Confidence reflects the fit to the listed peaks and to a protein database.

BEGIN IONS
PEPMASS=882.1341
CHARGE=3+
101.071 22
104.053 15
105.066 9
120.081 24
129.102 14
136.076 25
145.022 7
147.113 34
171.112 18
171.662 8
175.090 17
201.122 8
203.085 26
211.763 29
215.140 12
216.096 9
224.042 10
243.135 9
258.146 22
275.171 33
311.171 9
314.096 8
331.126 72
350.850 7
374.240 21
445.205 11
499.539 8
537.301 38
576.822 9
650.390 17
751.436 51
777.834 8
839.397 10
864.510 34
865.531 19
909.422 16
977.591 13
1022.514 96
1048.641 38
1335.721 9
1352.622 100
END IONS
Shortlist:
- AMIEAGHQAISQDMLAILTLYVQK, probability 99%
PTMs: none
Chemical formula: C117H194N30O35S2
Precursor mass error: +1.5 ppm
Explained intensity: 79%
Bonds covered: 14 of 23
Protein's organism: Bacillus subtilis
Stretches of unproven order: A1-M2, I3-E4, A5-A9, S11-D13, M14-L15
Fragment ions: [(147.113, "y(1)"), (275.171, "y(2)"), (374.240, "y(3)"), (537.301, "y(4)"), (650.390, "y(5)"), (751.436, "y(6)"), (864.510, "y(7)"), (977.591, "y(8)"), (1048.641, "y(9)"), (203.085, "b(2)"), (445.205, "b(4)"), (909.422, "b(9)"), (1022.514, "b(10)"), (1352.622, "b(13)"), (129.102, "y(1)-H2O"), (258.146, "y(2)-NH3"), (175.090, "a(2)"), (201.122, "int. IS"), (215.140, "int. LT"), (216.096, "int. SQ"), (243.135, "int. IE"), (331.126, "int. SQD"), (101.071, "Imm-Q"), (104.053, "Imm-M"), (136.076, "Imm-Y")]

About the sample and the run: Source species: Bacillus subtilis subsp. subtilis str. 168. In-cell crosslinking mass spectrometry (DSSO crosslinker) and co-fractionation mass spectrometry were combined to identify protein–protein interactions in Bacillus subtilis 168. The interactions were then modelled with AlphaFold-Multimer. A whole-cell label-free proteome of untreated cells was used to estimate protein abundance. Experimental condition: strain: 168. The protease used was trypsin. The mass spectrometer used for acquisition was Q Exactive.